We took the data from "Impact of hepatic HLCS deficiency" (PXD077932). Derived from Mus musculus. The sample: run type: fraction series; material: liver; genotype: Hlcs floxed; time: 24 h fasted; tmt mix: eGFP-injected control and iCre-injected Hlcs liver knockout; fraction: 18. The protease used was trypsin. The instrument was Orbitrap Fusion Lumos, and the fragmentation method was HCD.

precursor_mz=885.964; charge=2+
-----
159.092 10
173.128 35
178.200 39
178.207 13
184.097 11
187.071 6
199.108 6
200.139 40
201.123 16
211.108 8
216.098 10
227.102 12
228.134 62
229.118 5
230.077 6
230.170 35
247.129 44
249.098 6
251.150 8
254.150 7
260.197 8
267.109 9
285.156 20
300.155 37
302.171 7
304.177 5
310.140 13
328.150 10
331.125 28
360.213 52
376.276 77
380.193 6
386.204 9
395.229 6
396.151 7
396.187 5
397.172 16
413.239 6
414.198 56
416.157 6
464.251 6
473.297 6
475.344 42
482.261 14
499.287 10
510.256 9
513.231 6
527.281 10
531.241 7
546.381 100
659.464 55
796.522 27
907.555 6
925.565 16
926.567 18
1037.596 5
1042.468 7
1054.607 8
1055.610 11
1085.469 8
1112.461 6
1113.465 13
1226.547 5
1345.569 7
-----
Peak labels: y(1)+ +K[+229.1629] 376.276 | y(2)+ +V 475.344 | y(3)+ +A 546.381 | y(4)+ +L 659.464 | y(5)+ +H 796.522 | y(6)+ +E 925.565 | y(7)+ +E 1054.607 | b(2)+ +SL 201.123 | b(3)+ +T 302.171 | b(5)+ +ND 531.241 | b(9)+ 1112.461 | y(6)-H2O+ 907.555 | b(5)-H2O+ 513.231 | a(2)+ 173.128 | int TND 331.125 | int EHL 380.193 | int EEH 396.151 | int NDW 416.157 | immonium W 159.092 | cleaved tag 230.170 | y(6)+ M+1 926.567 | y(7)+ M+1 1055.610
Possible identities:
1. SLTNDWEEHLAVK[+229.1629] [99%]
Theoretical neutral mass: 1769.9151 Da
Explained intensity: 46%
Species: Mus musculus
Neutral mass: 1769.913 Da
Residues whose order the peaks leave open: S1-L2, N4-D5